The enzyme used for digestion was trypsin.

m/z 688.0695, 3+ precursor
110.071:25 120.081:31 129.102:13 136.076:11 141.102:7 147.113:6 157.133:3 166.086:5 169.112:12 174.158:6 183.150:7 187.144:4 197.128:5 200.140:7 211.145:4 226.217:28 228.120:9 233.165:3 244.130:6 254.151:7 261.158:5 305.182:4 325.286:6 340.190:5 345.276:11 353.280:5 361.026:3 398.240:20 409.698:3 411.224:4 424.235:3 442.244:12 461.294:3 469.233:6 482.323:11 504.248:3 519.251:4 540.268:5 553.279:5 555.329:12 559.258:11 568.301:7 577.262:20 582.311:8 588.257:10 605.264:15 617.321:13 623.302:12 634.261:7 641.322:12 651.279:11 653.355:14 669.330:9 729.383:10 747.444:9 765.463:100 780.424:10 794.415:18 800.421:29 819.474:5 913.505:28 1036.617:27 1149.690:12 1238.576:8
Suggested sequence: APIEELFIIGTLPILHGTK (very strong)
Modifications: none | Elemental formula: C98H160N22O26 | Calculated monoisotopic mass: 2061.1874 Da | Cleavages seen: 11 of 18 | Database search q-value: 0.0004 | Observed mass: 2061.187 Da | Order taken from the database: A1-E4, G10-L12, P13-I14, G17-T18
Assigned peaks: 110.071 = immonium H, 120.081 = immonium F, 129.102 = y1-H2O, 141.102 = a2, 147.113 = y1, 183.150 = internal PI-CO, 211.145 = internal PI, 233.165 = internal LF-CO, 261.158 = internal LF, 305.182 = y3, 340.190 = internal PIE, 411.224 = b4, 424.235 = y4-H2O, 442.244 = y4, 469.233 = internal PIEE, 540.268 = b5, 555.329 = y5, 582.311 = internal PIEEL, 653.355 = b6, 729.383 = internal PIEELF, 765.463 = y7, 800.421 = b7, 913.505 = b8, 1036.617 = y10